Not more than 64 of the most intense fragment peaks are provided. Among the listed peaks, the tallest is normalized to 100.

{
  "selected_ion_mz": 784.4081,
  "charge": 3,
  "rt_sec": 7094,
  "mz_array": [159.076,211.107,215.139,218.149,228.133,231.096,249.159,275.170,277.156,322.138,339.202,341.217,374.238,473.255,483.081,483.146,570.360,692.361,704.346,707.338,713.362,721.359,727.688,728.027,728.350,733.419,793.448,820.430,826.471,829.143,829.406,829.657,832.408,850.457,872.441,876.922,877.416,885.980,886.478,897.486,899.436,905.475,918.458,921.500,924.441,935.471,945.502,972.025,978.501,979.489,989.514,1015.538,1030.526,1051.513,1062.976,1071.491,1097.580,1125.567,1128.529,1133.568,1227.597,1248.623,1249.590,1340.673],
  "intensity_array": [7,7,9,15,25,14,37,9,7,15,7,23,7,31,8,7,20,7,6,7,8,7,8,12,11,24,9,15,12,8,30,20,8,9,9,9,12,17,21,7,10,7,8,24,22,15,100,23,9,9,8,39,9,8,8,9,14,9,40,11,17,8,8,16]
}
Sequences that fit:
  TGYSTAADVLDKLAPDYPVVQK | 0.99
Error: -1.3 ppm | Explained intensity: 37% | Precursor neutral mass: 2350.202 Da | Residues whose order the peaks leave open: D8-A14, P15-D16, P18-V19, Q21-K22
Fragment matches:
159.076: b2
275.170: y2
322.138: b3
374.238: y3
473.255: y8++
570.360: y5
733.419: y6
850.457: y15++
885.980: y16++
886.478: y16++ isotope
921.500: y17++
945.502: y8
972.025: y18++
1015.538: y19++
1125.567: y21++

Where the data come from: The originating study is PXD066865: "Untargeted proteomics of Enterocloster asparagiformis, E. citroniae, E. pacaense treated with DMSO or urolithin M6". The proteins were cleaved with trypsin. Run on Orbitrap Fusion.